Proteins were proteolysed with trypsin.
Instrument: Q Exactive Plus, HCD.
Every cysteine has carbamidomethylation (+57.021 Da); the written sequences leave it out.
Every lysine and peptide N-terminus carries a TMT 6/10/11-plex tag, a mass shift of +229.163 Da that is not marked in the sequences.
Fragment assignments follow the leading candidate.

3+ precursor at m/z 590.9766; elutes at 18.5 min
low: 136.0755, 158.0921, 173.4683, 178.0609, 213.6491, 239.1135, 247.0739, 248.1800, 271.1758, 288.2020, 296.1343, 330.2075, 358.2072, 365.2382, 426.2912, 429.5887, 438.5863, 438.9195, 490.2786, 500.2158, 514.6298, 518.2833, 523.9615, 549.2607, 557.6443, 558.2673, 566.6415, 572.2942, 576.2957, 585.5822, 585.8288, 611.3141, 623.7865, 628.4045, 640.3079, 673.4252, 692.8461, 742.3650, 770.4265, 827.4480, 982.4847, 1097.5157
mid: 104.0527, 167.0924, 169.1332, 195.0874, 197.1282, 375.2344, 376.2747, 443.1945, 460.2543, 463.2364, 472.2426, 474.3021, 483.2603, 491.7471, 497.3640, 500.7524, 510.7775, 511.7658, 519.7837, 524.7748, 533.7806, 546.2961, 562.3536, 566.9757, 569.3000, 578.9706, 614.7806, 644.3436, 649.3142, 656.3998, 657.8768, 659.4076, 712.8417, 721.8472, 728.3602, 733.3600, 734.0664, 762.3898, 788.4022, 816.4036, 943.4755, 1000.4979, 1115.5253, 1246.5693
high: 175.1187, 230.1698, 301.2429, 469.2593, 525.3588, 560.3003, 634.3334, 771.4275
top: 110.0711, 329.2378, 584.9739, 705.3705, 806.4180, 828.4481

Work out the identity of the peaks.
104.0527: immonium M, 110.0711: immonium H, 158.0921: y1-NH3+, 167.0924: int GH-CO, 169.1332: int PV-CO, 175.1187: y1+, 195.0874: int GH, 197.1282: int PV, 230.1698: cleaved tag, 239.1135: int HT, 247.0739: int MD, 271.1758: y2-NH3+, 288.2020: y2+, 296.1343: int GHT, 301.2429: a1+, 329.2378: b1+, 358.2072: y3-NH3+, 375.2344: y3+, 426.2912: b2+, 443.1945: int PVMD, 463.2364: y8-H2O++, 472.2426: y8++, 474.3021: y4+, 483.2603: b7++, 491.7471: y9-H2O++, 497.3640: a3+, 500.2158: int PVMDG, 500.7524: y9++, 524.7748: b8-H2O++, 525.3588: b3+, 533.7806: b8++, 549.2607: y10-H2O++, 558.2673: y10++, 569.3000: b9++, 584.9739: parent-H2O+++, 614.7806: y11-H2O++, 623.7865: y11++, 628.4045: a4+, 634.3334: y5+, 640.3079: b10-H2O++, 649.3142: b10++, 656.3998: b4+, 705.3705: y6+, 712.8417: y13-H2O++, 721.8472: y13++, 733.3600: b12-H2O++, 742.3650: b12++, 771.4275: b5+, 788.4022: y7-H2O+, 806.4180: y7+, 828.4481: b6+, 943.4755: y8+, 982.4847: y9-H2O+, 1000.4979: y9+, 1097.5157: y10-H2O+, 1115.5253: y10+, 1246.5693: y11+

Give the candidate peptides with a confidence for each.
VPVMDGHTACVSLR, firm, 99%

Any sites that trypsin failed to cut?
None present.